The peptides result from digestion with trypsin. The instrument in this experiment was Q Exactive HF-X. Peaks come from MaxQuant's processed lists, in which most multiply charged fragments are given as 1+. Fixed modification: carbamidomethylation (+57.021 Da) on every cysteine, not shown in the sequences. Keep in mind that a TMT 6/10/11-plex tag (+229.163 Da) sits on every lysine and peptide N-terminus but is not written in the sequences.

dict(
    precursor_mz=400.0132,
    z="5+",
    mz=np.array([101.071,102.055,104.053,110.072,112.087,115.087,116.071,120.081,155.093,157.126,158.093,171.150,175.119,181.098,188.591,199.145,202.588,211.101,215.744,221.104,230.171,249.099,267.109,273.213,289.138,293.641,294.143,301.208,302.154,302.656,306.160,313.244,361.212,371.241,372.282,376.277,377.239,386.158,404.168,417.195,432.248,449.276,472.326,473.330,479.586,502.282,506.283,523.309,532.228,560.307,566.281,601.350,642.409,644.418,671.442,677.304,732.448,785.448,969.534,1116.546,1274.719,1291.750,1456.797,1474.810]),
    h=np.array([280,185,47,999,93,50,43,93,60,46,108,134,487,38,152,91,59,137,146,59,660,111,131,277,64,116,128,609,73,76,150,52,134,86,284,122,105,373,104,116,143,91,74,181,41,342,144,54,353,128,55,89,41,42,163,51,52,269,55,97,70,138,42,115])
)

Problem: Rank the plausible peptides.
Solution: {"MAQHQKHENQMR": "99%"}

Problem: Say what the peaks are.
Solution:
mz,ion
101.07,immonium Q
102.06,immonium E
104.05,immonium M
110.07,immonium H
112.09,immonium R-NH3
158.09,y1-NH3
175.12,y1
230.17,whole tag
306.16,y2
361.21,b1
417.20,y3-NH3
432.25,b2
479.59,y9^3
560.31,b3
677.30,y5

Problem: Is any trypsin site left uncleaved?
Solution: 1, C-terminal to K6.

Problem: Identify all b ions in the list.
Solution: b1, b2 and b3.

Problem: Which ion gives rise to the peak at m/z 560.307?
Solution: mz=560.307; ion=b3; description=the first 3 residues (MAQ), charge 1+